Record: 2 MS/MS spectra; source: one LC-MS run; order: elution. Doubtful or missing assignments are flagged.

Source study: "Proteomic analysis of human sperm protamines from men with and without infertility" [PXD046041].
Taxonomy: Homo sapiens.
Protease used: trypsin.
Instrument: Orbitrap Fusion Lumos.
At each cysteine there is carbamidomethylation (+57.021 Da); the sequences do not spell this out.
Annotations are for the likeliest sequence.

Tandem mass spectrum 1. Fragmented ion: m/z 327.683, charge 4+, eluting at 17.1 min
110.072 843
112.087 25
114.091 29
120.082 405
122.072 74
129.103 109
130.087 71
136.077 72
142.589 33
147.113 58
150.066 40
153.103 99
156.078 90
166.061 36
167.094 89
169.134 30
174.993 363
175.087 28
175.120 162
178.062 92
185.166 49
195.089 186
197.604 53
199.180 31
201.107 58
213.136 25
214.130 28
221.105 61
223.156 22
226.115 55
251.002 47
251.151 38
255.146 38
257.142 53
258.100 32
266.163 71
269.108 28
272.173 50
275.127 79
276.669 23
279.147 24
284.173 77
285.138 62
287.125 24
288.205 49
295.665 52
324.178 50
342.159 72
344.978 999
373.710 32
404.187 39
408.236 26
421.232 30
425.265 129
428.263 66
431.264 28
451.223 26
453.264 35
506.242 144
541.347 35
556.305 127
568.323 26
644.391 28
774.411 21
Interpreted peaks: -
Match: no reliable match

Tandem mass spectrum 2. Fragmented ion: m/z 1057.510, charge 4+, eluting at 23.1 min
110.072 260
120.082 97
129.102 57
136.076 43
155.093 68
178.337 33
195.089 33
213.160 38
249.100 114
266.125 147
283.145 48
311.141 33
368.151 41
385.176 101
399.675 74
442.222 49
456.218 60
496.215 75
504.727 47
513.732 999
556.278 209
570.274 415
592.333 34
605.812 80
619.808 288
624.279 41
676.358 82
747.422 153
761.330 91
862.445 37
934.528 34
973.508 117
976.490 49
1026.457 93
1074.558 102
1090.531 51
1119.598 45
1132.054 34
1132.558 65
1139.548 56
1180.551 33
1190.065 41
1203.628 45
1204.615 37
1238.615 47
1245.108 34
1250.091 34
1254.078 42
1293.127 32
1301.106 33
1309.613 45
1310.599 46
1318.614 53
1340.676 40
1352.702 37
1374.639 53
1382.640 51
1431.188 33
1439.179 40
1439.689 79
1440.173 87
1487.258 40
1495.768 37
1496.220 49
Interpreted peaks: -
Match: unknown
Seems to contain ions of: HQHGSHGGLDIVIIEQEDDSDRHLAQHLNNDRNPLFT (4+, m/z 1057.76): 266.125: b2 | 862.445: y7 | 976.490: y8 | 1026.457: b10 | 1090.531: y9 | 1340.676: y11